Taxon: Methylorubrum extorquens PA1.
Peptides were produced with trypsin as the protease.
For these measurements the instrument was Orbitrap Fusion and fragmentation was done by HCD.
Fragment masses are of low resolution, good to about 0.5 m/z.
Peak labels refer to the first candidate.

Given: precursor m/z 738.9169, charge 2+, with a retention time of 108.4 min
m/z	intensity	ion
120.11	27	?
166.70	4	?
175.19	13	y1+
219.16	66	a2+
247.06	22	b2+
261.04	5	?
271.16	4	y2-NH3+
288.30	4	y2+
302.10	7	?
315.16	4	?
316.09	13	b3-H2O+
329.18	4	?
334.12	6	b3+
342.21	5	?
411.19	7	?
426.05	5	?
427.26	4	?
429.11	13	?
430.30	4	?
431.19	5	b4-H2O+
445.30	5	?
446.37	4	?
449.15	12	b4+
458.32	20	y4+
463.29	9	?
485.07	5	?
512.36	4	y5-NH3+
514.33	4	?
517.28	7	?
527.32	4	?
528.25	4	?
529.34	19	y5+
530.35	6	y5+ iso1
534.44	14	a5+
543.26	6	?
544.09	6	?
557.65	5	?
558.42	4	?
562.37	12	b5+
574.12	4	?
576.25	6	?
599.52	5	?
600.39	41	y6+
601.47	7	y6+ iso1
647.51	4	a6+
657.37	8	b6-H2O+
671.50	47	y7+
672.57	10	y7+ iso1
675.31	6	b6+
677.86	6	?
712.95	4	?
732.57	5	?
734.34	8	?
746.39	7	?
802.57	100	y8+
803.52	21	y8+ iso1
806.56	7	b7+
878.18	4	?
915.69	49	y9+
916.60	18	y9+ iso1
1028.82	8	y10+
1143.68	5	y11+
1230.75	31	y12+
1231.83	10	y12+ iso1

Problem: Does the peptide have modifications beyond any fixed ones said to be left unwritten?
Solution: No modifications to list.

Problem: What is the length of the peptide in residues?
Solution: It contains 14 residues.

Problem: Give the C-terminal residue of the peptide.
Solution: R, that is, arginine.

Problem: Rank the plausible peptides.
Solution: FVSDLLMAAAGLLR 99%

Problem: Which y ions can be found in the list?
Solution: y1, y2, y4, y5, y6, y7, y8, y9, y10, y11 and y12.